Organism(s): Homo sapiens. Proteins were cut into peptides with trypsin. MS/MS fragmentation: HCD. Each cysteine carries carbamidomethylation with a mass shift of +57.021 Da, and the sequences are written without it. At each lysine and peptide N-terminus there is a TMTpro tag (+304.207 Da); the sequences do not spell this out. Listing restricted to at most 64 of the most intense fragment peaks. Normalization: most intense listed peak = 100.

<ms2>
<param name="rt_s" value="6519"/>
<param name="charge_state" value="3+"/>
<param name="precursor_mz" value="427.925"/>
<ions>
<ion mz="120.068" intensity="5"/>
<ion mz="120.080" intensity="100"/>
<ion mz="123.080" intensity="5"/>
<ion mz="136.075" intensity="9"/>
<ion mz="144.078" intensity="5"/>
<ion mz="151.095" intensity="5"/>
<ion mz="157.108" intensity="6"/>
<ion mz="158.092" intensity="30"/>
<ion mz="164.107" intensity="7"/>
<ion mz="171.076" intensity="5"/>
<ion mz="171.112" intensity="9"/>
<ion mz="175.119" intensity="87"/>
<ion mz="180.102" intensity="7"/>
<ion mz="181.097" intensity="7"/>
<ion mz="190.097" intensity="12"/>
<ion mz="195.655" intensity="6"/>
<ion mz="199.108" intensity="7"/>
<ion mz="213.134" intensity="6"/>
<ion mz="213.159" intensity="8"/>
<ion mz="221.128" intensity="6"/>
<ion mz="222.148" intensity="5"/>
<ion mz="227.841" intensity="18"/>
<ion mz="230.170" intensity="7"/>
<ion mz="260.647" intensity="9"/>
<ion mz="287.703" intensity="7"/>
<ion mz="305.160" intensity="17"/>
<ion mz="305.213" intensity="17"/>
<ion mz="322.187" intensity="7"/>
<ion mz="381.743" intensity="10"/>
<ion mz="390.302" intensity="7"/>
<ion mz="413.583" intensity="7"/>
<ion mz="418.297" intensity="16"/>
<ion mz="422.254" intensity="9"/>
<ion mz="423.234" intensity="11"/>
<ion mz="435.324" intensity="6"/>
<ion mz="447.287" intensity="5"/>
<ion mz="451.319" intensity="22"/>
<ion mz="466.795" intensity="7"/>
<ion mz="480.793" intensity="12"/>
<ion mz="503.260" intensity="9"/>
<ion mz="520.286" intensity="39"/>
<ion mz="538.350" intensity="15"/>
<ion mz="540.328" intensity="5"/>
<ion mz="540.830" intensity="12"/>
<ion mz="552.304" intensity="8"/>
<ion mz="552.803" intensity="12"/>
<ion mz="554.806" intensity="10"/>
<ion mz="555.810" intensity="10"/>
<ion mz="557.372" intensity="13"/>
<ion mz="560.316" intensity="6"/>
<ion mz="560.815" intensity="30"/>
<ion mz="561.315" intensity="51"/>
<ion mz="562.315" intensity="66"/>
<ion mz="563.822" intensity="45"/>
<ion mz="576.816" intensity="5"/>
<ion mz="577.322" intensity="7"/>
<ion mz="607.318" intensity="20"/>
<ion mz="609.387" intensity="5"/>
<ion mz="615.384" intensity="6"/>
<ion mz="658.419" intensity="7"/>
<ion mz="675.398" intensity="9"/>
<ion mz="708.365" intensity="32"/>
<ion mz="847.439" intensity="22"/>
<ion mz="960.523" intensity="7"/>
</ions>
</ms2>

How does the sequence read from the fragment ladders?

The precursor has m/z 427.925 and charge 3+, which gives a neutral mass of 1280.753 Da.

Reading the y ions from the C-terminus, with water plus a proton (19.018) as the start:
y1 175.119: +156.101 = R
y2 322.187: +147.068 = F
y3 423.234: +101.047 = T
y4 520.286: +97.052 = P
y5 607.318: +87.032 = S
y6 708.365: +101.047 = T
From the last y ion to the whole peptide (MH+): 573.40 = maybe L/I + R, after taking off the terminal +304.21; order not shown

Result: [573.40 Da]TSPTFR, incomplete where a mass is shown.

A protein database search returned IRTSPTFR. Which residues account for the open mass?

Gap 573.40 -> [TMTpro]-IR (573.392)
The whole peptide comes to 1280.753 Da, against 1280.753 measured.

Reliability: confident
Labelled peaks: imm F at 120.080; y1-H2O at 157.108; y1-NH3 at 158.092; internal-PT-CO at 171.112; y1 at 175.119; internal-PT-H2O at 181.097; internal-PT at 199.108; y4++ at 260.647; b2++ at 287.703; y2-NH3 at 305.160; whole tag at 305.213; y2 at 322.187; b4++ at 381.743; a1 at 390.302; b1 at 418.297; y3 at 423.234; b6++ at 480.793; y4-NH3 at 503.260; y4 at 520.286; b2-NH3 at 557.372; y5 at 607.318; b3-NH3 at 658.419; y6 at 708.365; y7-NH3 at 847.439